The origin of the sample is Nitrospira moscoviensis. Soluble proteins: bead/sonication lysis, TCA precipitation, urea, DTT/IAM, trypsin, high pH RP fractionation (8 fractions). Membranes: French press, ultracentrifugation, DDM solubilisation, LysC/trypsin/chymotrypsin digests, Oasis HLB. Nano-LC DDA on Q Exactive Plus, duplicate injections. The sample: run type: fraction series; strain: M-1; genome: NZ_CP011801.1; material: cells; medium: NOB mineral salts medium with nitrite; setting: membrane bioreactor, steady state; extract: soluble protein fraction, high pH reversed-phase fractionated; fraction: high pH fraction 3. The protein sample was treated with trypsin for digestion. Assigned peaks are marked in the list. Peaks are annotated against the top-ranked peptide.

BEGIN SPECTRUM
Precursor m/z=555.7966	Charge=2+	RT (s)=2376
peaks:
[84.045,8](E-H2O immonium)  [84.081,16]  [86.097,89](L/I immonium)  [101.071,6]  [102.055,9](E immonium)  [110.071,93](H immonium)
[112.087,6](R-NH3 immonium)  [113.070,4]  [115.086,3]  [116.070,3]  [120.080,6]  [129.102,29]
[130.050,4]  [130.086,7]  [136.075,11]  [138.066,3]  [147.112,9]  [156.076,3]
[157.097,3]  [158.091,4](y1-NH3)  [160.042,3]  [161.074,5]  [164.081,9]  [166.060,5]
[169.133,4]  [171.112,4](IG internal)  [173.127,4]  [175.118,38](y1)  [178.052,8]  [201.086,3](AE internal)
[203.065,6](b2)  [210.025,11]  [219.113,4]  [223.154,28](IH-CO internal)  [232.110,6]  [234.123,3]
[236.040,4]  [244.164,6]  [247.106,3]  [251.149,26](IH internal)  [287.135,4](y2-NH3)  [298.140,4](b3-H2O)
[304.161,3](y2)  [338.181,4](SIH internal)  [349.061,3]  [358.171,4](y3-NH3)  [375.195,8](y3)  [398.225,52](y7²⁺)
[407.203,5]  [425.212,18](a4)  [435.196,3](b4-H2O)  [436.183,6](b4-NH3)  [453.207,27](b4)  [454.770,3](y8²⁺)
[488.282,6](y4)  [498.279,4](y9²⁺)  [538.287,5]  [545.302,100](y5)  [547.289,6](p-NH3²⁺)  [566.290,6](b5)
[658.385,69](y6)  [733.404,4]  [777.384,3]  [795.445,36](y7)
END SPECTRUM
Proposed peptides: {"N(deam)SIHIGIAER": 0.99}
PTMs: deamidation on N1; Formula: C47H79N15O16; Calculated mass: 1109.5829 Da; Mass error: -3.8 ppm; Intensity explained: 77%; Bond coverage: 9 of 9; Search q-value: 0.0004; Precursor neutral mass: 1109.579 Da; Residues the ladder does not order: none